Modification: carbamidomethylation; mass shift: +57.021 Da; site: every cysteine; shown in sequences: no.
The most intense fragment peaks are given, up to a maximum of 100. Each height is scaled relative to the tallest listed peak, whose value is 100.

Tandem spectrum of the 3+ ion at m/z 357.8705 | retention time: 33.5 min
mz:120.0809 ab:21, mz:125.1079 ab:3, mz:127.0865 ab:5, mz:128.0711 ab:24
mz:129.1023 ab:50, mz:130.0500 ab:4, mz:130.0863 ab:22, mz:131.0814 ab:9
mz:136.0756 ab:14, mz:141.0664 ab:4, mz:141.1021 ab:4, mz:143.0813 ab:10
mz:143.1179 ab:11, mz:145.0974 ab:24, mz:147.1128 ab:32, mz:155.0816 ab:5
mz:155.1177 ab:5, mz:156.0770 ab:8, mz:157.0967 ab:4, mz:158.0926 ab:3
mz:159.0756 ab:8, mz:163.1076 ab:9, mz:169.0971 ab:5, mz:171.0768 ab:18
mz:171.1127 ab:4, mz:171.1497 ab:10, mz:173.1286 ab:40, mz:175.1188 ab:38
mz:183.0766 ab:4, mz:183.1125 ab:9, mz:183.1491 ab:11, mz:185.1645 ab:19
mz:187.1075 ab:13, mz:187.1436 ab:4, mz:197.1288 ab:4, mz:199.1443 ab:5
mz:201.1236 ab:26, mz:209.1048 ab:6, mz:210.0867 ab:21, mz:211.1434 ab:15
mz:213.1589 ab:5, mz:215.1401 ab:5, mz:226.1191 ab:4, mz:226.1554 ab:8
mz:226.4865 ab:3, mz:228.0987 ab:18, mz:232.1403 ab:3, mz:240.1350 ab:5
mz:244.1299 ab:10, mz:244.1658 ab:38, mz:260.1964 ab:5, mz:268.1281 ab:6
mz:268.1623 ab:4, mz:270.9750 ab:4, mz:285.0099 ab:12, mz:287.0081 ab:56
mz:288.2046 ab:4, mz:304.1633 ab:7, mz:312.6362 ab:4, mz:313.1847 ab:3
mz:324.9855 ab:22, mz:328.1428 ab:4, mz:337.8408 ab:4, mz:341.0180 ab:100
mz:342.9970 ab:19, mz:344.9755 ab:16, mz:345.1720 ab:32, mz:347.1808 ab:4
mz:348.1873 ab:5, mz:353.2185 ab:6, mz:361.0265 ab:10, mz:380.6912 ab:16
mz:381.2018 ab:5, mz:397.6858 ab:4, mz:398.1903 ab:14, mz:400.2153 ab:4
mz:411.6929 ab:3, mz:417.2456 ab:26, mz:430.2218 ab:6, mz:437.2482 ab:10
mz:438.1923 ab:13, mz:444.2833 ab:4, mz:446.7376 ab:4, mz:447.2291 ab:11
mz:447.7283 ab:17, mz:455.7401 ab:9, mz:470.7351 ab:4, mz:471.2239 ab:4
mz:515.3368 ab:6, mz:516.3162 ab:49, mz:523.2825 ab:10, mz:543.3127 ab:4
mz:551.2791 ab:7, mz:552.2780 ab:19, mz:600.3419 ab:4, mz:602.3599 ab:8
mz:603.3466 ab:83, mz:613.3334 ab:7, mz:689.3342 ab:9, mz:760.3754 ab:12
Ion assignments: [(136.08, "immonium Y"), (158.09, "y1-NH3"), (175.12, "y1"), (185.16, "a2"), (213.16, "b2"), (268.13, "y4-NH3^2"), (345.17, "y5^2"), (380.69, "y6^2"), (430.22, "y7^2"), (437.25, "y3"), (552.28, "y4"), (689.33, "y5"), (760.38, "y6")]
Top candidate: LVVAHDYVR (prob. 90%)
Molecular formula: C49H78N14O13
Monoisotopic mass: 1070.5873 Da
Share of listed intensity explained: 14%
Bonds covered: 6 of 8
Precursor neutral mass: 1070.590 Da

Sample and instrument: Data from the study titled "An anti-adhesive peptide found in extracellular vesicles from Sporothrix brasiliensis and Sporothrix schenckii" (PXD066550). Species of origin: Sporothrix sp. Extracellular vesicles were isolated from two sporotrichosis agents, Sporothrix brasiliensis and Sporothrix schenckii, grown on solid medium, and their protein cargo was characterised by label-free proteomics to find shared and species-specific components. Three biological replicates per species were run, mostly in technical duplicate. Proteins were digested with trypsin. Acquisition: HCD on Orbitrap Exploris 480.